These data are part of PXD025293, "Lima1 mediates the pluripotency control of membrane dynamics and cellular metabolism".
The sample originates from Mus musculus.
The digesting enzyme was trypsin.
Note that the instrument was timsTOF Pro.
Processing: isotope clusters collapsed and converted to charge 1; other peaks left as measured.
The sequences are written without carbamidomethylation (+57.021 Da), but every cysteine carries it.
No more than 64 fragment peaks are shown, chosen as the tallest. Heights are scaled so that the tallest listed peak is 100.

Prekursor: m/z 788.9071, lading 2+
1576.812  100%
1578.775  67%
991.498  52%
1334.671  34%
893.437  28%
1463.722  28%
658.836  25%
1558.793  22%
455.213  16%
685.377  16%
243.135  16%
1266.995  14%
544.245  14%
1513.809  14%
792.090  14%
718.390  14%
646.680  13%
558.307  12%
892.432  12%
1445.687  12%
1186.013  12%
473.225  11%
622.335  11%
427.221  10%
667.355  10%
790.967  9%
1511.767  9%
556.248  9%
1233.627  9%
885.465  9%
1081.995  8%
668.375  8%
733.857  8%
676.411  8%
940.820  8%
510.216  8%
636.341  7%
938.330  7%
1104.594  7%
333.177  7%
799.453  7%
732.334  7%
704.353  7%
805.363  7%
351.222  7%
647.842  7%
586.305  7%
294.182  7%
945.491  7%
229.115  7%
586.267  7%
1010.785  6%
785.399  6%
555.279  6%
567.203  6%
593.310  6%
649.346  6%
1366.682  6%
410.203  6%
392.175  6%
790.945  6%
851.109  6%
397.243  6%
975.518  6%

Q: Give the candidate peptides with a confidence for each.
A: IETELVCVTTHFK (secure)

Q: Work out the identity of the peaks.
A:
m/z 294.182: y2+
m/z 892.432: y7+
m/z 991.498: y8+
m/z 1104.594: y9+
m/z 1233.627: y10+
m/z 1334.671: y11+
m/z 1463.722: y12+
m/z 243.135: b2+
m/z 473.225: b4+
m/z 586.305: b5+
m/z 685.377: b6+
m/z 658.836: y11-H2O++
m/z 1445.687: y12-H2O+
m/z 455.213: b4-H2O+
m/z 667.355: b6-H2O+
m/z 1576.812: precursor+

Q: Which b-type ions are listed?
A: b2, b4, b5 and b6.

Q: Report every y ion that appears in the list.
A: y2, y7, y8, y9, y10, y11 and y12.

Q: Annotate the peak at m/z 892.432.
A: The signal at m/z 892.432 is annotated y7+: the last 7 residues (CVTTHFK), charge 1+.